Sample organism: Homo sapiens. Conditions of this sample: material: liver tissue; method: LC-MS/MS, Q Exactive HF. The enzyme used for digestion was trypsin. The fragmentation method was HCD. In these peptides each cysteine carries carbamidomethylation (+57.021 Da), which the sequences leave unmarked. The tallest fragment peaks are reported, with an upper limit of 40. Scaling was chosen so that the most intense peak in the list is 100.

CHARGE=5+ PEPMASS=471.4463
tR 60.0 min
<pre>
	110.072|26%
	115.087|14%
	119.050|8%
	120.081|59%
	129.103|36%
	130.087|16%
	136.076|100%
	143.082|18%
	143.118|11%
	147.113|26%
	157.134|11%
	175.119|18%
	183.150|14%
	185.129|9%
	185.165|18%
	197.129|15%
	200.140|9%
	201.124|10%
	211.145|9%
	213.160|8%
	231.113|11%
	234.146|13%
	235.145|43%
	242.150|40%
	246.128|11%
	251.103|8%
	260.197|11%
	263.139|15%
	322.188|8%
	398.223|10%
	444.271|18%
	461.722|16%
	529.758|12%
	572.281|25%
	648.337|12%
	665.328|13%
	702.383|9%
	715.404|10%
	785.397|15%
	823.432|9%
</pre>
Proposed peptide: YVISHKEEVPLCIHWDISK
Reliability: probable, 90%
Modified residues: only the fixed ones; Backbone bonds with an ion: 6 of 18; Residues the ladder does not order: Y1-V2, I3-L11, C12-I13, W15-I17
Peak labels: 147.11 y1; 234.15 y2; 648.34 y5; 785.40 y6; 529.76 y8 2+; 263.14 b2; 129.10 y1-H2O; 130.09 y1-NH3; 235.15 a2; 110.07 immonium H; 136.08 immonium Y